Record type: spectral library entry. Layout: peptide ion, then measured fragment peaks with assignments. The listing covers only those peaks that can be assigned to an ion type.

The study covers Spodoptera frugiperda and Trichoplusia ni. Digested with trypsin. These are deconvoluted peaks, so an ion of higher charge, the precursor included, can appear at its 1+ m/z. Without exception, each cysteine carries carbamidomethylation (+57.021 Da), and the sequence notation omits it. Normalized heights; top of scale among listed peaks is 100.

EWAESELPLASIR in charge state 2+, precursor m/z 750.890
> 159.092|3 "W immonium"
> 175.118|5 "y1"
> 183.149|11 "internal LP-CO"
> 201.087|16 "internal AE"
> 211.144|10 "internal LP"
> 288.135|22 "a2"
> 298.119|29 "b2-H2O"
> 316.130|14 "b2"
> 340.185|11 "internal ELP"
> 369.156|17 "b3-H2O"
> 375.235|6 "y3"
> 387.166|8 "b3"
> 446.271|5 "y4"
> 498.199|7 "b4-H2O"
> 559.356|5 "y5"
> 656.410|100 "y6"
> 769.494|34 "y7"
> 898.537|32 "y8"
> 985.570|84 "y9"
> 1096.598|9 "y10-H2O"
> 1114.612|62 "y10"
> 1167.632|4 "y11-H2O"
> 1185.648|88 "y11"
ID confidence: secure, 99%

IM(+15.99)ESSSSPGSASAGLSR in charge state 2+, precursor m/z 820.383
> 197.129|3 "b2-CH4SO"
> 261.127|19 "b2"
> 277.085|13 "internal M(+15.99)E"
> 364.119|4 "internal M(+15.99)ES"
> 390.171|11 "b3"
> 432.257|2 "y4"
> 503.294|2 "y5"
> 590.325|7 "y6"
> 661.366|3 "y7"
> 748.402|2 "y8"
> 805.420|6 "y9"
> 885.442|2 "y10-NH3"
> 902.470|100 "y10"
> 989.501|32 "y11"
> 1076.530|28 "y12"
> 1163.564|34 "y13"
> 1250.600|17 "y14"
> 1361.639|3 "y15-H2O"
> 1379.641|36 "y15"
ID confidence: secure, 99%

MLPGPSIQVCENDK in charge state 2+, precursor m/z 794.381
> 127.087|2 "internal PG-CO"
> 129.103|2 "y1-H2O"
> 147.112|2 "y1"
> 155.081|7 "internal PG"
> 157.098|3 "internal PS-CO"
> 185.092|7 "internal PS"
> 217.137|20 "a2"
> 242.114|2 "internal GPS"
> 262.139|2 "y2"
> 339.166|3 "internal PGPS"
> 376.184|4 "y3"
> 426.236|3 "internal PSIQ"
> 505.223|6 "y4"
> 519.152|2 "internal CEND"
> 580.310|3 "internal PGPSIQ"
> 623.792|7 "y11++"
> 663.805|2 "y12-NH3++"
> 665.255|21 "y5"
> 764.330|22 "y6"
> 875.369|11 "y7-NH3"
> 892.387|25 "y7"
> 1005.470|13 "y8"
> 1092.513|11 "y9"
> 1189.551|50 "y10"
> 1246.574|29 "y11"
> 1343.628|100 "y12"
ID confidence: secure, 99%

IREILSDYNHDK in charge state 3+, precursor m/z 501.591
> 129.102|2 "y1-H2O"
> 130.086|3 "y1-NH3"
> 136.076|25 "Y immonium"
> 147.112|6 "y1"
> 203.066|3 "internal SD"
> 252.109|3 "internal NH"
> 253.093|7 "internal HD"
> 253.165|3 "b2-NH3"
> 262.141|10 "y2"
> 270.189|6 "b2"
> 371.238|14 "a3"
> 396.166|3 "y6++"
> 484.324|28 "a4"
> 496.218|6 "y8++"
> 512.320|100 "b4"
> 513.241|19 "y4"
> 530.200|5 "internal DYNH"
> 597.407|9 "a5"
> 625.406|34 "b5"
> 659.280|7 "y5-NH3"
> 676.305|37 "y5"
> 712.436|3 "b6"
> 774.304|5 "y6-NH3"
> 791.335|31 "y6"
> 827.463|41 "b7"
> 860.357|7 "y7-H2O"
> 861.347|15 "y7-NH3"
> 878.364|68 "y7"
> 1104.575|6 "b9"
> 1356.641|4 "b11"
> 1502.765|17 "precursor"
ID confidence: secure, 99%

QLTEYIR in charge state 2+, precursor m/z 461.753
> 136.076|2 "Y immonium"
> 158.093|2 "y1-NH3"
> 175.119|18 "y1"
> 203.103|6 "internal TE-CO"
> 213.087|3 "internal TE-H2O"
> 214.155|17 "a2"
> 224.140|10 "b2-H2O"
> 225.124|6 "b2-NH3"
> 231.098|8 "internal TE"
> 242.150|2 "b2"
> 249.161|2 "internal YI-CO"
> 271.177|5 "y2-NH3"
> 277.156|2 "internal YI"
> 288.203|13 "y2"
> 325.187|2 "b3-H2O"
> 326.172|7 "b3-NH3"
> 332.177|2 "y5-H2O++"
> 394.161|3 "internal TEY"
> 434.240|3 "y3-NH3"
> 451.267|44 "y3"
> 454.232|3 "b4-H2O"
> 455.219|2 "b4-NH3"
> 562.297|10 "y4-H2O"
> 580.309|34 "y4"
> 617.292|4 "b5-H2O"
> 663.348|3 "y5-H2O"
> 681.358|100 "y5"
> 794.443|12 "y6"
ID confidence: secure, 99%

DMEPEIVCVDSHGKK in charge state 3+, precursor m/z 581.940
> 129.102|5 "y1-H2O"
> 147.112|3 "y1"
> 199.108|10 "internal EP-CO"
> 219.080|89 "a2"
> 225.099|3 "internal SH"
> 227.104|39 "internal EP"
> 247.075|36 "b2"
> 332.230|6 "y3"
> 340.187|20 "internal PEI"
> 376.116|4 "b3"
> 439.256|3 "internal PEIV"
> 456.905|3 "y12+++"
> 515.262|11 "y9++"
> 556.322|10 "y5"
> 571.807|4 "y10++"
> 627.312|4 "y11-H2O++"
> 671.347|6 "y6"
> 740.366|23 "y13-H2O++"
> 749.369|4 "y13++"
> 770.415|15 "y7"
> 913.433|4 "y8-NH3"
> 930.448|71 "y8"
> 1029.516|57 "y9"
> 1142.600|15 "y10"
> 1271.635|4 "y11"
> 1368.696|100 "y12"
ID confidence: secure, 99%